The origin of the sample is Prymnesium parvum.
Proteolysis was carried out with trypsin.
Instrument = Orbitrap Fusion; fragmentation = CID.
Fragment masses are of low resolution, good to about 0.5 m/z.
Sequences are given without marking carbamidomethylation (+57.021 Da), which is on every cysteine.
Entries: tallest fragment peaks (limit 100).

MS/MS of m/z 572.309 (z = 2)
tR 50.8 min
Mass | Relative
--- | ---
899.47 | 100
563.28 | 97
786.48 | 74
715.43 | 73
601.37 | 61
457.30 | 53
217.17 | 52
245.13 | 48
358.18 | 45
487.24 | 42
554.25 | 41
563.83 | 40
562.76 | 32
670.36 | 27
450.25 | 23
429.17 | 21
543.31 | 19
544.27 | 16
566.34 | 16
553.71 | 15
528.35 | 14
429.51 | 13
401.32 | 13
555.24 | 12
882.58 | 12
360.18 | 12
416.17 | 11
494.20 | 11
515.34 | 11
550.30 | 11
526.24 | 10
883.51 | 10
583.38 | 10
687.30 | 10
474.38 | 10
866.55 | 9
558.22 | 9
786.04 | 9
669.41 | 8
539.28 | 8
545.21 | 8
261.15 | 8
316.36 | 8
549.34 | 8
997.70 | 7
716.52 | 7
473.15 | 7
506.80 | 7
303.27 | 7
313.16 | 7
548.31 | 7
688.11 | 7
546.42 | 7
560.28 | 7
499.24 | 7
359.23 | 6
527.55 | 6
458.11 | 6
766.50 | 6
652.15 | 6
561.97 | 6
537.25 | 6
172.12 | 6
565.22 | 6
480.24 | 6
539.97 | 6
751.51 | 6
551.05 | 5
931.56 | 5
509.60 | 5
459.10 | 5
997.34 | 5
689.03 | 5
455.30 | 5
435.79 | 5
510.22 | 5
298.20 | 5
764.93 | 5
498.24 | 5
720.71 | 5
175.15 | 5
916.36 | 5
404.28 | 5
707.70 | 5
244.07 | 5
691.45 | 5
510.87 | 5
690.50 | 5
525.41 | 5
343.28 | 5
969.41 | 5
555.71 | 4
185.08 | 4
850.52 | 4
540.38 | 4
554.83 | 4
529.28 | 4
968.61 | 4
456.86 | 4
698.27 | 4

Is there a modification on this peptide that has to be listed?
The answer is no.

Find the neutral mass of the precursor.
The m/z less the proton mass (1.00728), all multiplied by 2, is 1142.603 Da.

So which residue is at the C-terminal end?
It is lysine (K).

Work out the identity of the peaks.
| m/z | ion |
|---|---|
| 261.15 | y2 +NK |
| 360.18 | y3 +V |
| 457.30 | y4 +P |
| 601.37 | y6 +GS |
| 715.43 | y7 +N |
| 786.48 | y8 +A |
| 899.47 | y9 +L |
| 450.25 | y9++ |
| 245.13 | b2 +ML |
| 358.18 | b3 +L |
| 429.17 | b4 +A |
| 543.31 | b5 +N |
| 687.30 | b7 +GS |
| 883.51 | b9 +PV |
| 882.58 | y9-NH3 |
| 526.24 | b5-NH3 |
| 669.41 | b7-H2O |
| 670.36 | b7-NH3 |
| 766.50 | b8-H2O |
| 866.55 | b9-NH3 |
| 217.17 | a2 |
| 401.32 | a4 |
| 515.34 | a5 |
| 583.38 | y6-H2O or b6-NH3 |
| 563.28 | parent-H2O++ |
| 359.23 | b3 isotope |
| 458.11 | y4 isotope |
| 716.52 | y7 isotope |

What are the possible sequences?
MLLANGSPVNK
Conf.: confident

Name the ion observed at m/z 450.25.
You are looking at y9++ at m/z 450.25, which corresponds to the last 9 residues (LANGSPVNK), charge 2+.

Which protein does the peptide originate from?
Plant heme peroxidase family profile domain-containing protein (AB1Y20_009049, A0AB34K399), residues 398 to 408.

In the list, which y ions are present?
y2, y3, y4, y6, y7, y8 and y9.

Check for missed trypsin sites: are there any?
Zero missed sites.